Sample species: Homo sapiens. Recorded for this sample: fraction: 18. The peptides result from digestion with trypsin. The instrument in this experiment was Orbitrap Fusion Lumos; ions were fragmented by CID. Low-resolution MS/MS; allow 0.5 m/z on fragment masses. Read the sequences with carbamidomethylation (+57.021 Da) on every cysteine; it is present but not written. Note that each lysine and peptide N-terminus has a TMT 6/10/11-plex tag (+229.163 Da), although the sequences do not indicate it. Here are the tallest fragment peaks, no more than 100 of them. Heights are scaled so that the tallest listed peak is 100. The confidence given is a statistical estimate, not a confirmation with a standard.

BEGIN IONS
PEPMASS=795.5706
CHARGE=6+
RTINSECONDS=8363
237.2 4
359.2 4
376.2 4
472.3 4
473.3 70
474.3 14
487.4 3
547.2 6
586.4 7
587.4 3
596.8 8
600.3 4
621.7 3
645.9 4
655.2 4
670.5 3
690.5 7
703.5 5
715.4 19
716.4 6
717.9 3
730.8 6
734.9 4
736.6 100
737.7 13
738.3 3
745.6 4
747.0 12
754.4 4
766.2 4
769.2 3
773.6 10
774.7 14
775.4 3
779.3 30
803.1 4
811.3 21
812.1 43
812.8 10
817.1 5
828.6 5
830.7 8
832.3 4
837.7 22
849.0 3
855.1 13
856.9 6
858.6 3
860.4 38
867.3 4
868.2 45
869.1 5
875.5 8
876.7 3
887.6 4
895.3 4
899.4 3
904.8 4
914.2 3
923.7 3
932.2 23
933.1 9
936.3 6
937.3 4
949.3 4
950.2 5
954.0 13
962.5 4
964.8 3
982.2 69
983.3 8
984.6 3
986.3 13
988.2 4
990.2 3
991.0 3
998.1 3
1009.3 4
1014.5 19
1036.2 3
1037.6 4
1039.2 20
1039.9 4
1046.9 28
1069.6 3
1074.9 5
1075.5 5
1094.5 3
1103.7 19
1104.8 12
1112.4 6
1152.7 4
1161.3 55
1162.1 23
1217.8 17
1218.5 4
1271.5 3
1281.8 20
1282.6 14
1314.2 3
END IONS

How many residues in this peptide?
It has 34 residues.

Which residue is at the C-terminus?
It is lysine (K).

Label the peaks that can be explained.
y(1) 376.2, y(2) 473.3, y(3) 586.4, y(4) 715.4, y(5) 828.6, y(10)^2 830.7, b(4) 736.6, b(6) 962.5, b(8)^2 596.8, b(12)^2 868.2, b(14)^2 982.2, b(15)^2 1039.2, b(16)^2 1103.7, b(17)^2 1161.3, b(18)^2 1217.8, b(19)^2 1281.8, b(7)-H2O 1075.5, y(2) isotope 474.3, y(3) isotope 587.4, y(4) isotope 716.4, b(4) isotope 737.7

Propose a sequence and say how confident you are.
YITEPEMVFEEHEVNEDIQPMTAFESEKEIELPK (firm)

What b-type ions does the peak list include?
b4, b6, b8, b12, b14, b15, b16, b17, b18 and b19.

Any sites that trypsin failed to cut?
1, on the C-terminal side of K28.